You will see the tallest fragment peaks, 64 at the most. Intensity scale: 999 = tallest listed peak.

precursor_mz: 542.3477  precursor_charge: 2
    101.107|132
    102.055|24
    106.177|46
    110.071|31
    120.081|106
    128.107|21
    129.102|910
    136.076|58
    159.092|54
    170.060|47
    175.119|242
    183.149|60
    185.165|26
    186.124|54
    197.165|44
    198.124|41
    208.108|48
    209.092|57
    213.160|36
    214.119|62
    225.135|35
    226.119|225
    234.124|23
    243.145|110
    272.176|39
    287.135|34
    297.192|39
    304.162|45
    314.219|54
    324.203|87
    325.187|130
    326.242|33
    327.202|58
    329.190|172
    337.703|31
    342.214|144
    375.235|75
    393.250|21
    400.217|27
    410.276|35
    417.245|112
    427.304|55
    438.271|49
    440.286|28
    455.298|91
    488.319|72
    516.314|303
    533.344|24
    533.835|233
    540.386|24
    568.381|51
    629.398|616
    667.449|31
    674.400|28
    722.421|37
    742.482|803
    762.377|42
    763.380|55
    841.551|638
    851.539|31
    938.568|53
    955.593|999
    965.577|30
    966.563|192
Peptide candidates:
* KNVLLVIER (0.99)
Modifications: none
Formula: C49H90N14O13
Matched intensity: 70%
Source protein: Large ribosomal subunit protein uL4 (rplD, A0A2A2UI91)
Residues: 150-158
Observed mass: 1082.681 Da
Residues the ladder does not order: none
Fragment annotation: 175.12 -> y1, 304.16 -> y2, 417.25 -> y3, 516.31 -> y4, 629.40 -> y5, 742.48 -> y6, 841.55 -> y7, 955.59 -> y8, 243.15 -> b2, 342.21 -> b3, 455.30 -> b4, 568.38 -> b5, 667.45 -> b6, 287.14 -> y2-17, 400.22 -> y3-17, 938.57 -> y8-17, 225.14 -> b2-18, 226.12 -> b2-17, 324.20 -> b3-18, 325.19 -> b3-17, 438.27 -> b4-17, 101.11 -> a1, 314.22 -> a3, 427.30 -> a4, 540.39 -> a5, 533.34 -> parent-18^2, 533.84 -> parent-17^2, 185.17 -> internal VL-28, 186.12 -> internal NV-28, 213.16 -> internal VL, 214.12 -> internal NV, 326.24 -> internal VLL, 327.20 -> internal NVL, 440.29 -> internal NVLL, 102.06 -> immonium E

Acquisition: Peptides were produced with trypsin as the protease. Instrument: Orbitrap Exploris 480, HCD.